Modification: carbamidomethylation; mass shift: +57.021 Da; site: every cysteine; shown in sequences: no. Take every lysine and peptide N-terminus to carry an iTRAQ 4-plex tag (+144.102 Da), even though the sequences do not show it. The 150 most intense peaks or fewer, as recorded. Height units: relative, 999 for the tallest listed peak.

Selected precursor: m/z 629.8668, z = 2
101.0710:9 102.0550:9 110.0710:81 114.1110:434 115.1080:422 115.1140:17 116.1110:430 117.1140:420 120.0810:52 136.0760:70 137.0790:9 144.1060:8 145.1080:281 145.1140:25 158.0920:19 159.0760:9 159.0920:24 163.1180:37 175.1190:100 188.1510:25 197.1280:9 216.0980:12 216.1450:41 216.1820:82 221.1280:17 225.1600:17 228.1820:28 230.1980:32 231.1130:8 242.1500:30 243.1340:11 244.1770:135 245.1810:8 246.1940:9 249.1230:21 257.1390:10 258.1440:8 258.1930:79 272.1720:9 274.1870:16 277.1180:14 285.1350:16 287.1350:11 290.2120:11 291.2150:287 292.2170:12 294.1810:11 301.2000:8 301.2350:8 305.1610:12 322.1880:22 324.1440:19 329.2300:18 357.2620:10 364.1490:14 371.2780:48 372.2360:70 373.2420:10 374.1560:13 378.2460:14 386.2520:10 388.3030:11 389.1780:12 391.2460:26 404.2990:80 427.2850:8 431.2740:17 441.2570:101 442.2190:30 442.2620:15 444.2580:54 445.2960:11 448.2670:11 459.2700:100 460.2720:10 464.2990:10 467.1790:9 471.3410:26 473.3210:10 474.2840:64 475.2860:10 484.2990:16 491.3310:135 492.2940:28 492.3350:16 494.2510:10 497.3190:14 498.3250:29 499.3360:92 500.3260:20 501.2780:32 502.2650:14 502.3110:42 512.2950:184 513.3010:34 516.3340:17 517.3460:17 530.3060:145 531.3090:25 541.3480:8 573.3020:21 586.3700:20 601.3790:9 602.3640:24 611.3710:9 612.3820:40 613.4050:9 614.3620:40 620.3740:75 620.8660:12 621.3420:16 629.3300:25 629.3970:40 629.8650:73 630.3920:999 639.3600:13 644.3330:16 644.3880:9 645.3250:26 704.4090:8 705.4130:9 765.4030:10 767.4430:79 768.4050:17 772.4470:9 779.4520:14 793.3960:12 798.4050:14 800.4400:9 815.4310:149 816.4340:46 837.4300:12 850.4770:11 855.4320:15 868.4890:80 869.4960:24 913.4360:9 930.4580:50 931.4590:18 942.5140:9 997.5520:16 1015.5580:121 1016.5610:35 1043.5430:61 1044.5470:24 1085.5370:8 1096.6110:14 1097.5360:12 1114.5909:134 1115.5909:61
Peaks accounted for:
m/z 291.2150: y1
m/z 404.2990: y2
m/z 491.3310: y3
m/z 620.3740: y4
m/z 767.4430: y5
m/z 868.4890: y6
m/z 1015.5580: y7
m/z 244.1770: b1
m/z 391.2460: b2
m/z 492.2940: b3
m/z 639.3600: b4
m/z 768.4050: b5
m/z 855.4320: b6
m/z 274.1870: y1-NH3
m/z 473.3210: y3-H2O
m/z 602.3640: y4-H2O
m/z 850.4770: y6-H2O
m/z 997.5520: y7-H2O
m/z 474.2840: b3-H2O
m/z 837.4300: b6-H2O
m/z 216.1820: a1
m/z 464.2990: a3
m/z 611.3710: a4
m/z 620.8660: p-H2O 2+
m/z 629.8650: p 2+
m/z 364.1490: FES internal
m/z 102.0550: imm. E
m/z 120.0810: imm. F
m/z 145.1080: cleaved tag
m/z 114.1110: reporter
m/z 115.1080: reporter
m/z 115.1140: reporter
m/z 116.1110: reporter
m/z 117.1140: reporter
m/z 245.1810: b1 13C
m/z 292.2170: y1 13C
m/z 475.2860: b3-H2O 13C
m/z 492.3350: y3 13C
m/z 869.4960: y6 13C
m/z 1016.5610: y7 13C
Candidates:
  VFTFESLK, probability 99%
Modified residues: only the fixed ones | Monoisotopic mass: 1257.7213 Da | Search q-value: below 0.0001 | Observed mass: 1257.719 Da | Residues whose order the peaks leave open: none

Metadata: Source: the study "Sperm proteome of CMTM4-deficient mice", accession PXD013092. Material from Mus musculus was analysed. The sample: material: sperm; itraq mix: Cmtm4 knockout and wild type. Digestion of the proteins employed trypsin. Run on Q Exactive.